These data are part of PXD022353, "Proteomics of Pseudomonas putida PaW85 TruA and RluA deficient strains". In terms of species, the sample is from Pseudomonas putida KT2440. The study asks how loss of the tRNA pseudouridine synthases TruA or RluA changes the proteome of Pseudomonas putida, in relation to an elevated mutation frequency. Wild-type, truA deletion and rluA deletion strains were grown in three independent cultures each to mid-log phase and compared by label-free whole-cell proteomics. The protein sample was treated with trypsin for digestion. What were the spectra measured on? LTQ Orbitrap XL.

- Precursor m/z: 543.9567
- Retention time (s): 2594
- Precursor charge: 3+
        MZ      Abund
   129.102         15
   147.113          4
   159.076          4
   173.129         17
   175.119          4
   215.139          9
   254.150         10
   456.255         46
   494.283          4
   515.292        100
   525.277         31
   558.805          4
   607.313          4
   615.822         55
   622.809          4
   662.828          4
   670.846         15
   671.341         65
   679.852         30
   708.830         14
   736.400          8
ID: ASIQNEADNGLKNKK - good, 90%
Explained intensity: 49% | Backbone bonds with an ion: 6 of 14 | Protein match: Peptidyl-prolyl cis-trans isomerase (ppiB, Q88IU6) | Protein's organism: Pseudomonas putida | Order taken from the database: A1-S2, A7-K14
Explained peaks: y1 (147.11); y9^2 (494.28); y10^2 (558.81); y11^2 (615.82); y12^2 (679.85); y13^2 (736.40); b2 (159.08); y1-18 (129.10); y11-17^2 (607.31); y12-18^2 (670.85); y12-17^2 (671.34); b3-18 (254.15)